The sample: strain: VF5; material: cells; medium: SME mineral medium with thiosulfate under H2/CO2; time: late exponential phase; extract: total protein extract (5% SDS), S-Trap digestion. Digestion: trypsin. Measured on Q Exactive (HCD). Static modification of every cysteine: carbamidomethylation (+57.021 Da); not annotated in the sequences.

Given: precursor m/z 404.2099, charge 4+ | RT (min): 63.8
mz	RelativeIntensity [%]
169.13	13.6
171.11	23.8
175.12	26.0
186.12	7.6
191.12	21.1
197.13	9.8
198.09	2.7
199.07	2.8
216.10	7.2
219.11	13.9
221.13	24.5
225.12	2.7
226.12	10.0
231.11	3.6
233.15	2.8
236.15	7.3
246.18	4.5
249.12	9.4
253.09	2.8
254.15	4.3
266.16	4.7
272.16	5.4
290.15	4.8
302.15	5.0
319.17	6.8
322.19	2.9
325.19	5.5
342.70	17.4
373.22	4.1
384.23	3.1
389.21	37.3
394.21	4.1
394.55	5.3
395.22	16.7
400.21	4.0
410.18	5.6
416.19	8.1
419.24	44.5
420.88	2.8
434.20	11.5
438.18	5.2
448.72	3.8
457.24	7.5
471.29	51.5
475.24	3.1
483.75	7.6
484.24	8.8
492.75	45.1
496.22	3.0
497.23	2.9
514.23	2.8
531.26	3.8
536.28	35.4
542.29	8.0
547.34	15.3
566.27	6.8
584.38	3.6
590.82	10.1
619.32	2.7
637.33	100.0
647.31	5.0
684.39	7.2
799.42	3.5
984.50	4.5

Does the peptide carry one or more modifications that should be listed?
Modifications to report: none.

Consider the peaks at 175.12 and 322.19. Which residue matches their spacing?
Difference 147.07, in line with phenylalanine (F) (residue mass 147.07).

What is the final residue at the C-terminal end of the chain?
Arginine, symbol R.

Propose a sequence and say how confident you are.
{"AFTNPVANDHKPFR": "very high, 99%"}

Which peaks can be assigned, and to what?
y1 175.12; y2 322.19; y3 419.24; y4 547.34; y5 684.39; y5²⁺ 342.70; y6 799.42; y6²⁺ 400.21; y7²⁺ 457.24; y8 984.50; y8²⁺ 492.75; y9²⁺ 542.29; y10²⁺ 590.82; y10³⁺ 394.21; b2 219.11; b4 434.20; b5 531.26; y7-NH3²⁺ 448.72; y8-H2O²⁺ 483.75; y8-NH3²⁺ 484.24; b3-H2O 302.15; b4-H2O 416.19; b5-NH3 514.23; a2 191.12; int KPF 373.22; int ANDH 438.18; int PVAND 497.23; y10³⁺+i 394.55

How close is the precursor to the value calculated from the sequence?
Error -0.3 ppm vs. calculated m/z 404.2100.

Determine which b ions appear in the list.
b2, b4 and b5.